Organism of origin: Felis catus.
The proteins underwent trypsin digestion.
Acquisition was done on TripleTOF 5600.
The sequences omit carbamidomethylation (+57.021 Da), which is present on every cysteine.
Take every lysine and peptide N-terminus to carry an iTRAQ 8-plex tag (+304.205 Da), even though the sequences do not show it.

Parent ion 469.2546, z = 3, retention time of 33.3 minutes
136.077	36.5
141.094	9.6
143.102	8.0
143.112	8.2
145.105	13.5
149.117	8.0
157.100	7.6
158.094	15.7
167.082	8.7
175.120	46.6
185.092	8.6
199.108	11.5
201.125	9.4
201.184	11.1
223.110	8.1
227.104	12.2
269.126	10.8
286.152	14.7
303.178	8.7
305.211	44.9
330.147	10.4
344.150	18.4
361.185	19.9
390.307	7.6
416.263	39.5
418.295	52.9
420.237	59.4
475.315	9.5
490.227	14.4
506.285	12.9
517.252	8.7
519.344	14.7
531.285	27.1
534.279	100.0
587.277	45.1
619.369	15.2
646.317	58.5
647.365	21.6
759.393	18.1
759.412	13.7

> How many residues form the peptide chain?
9 residues long.

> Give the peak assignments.
ion	m/z
y1	175.120
y2	303.178
y3	416.263
y4	531.285
y5	646.317
y6	759.393
b1	420.237
b2	534.279
b3	647.365
y1-NH3	158.094
y2-NH3	286.152
b2-NH3	517.252
a2	506.285
a3	619.369
tag ion	305.211

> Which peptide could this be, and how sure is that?
DNLLDDLQR [99%]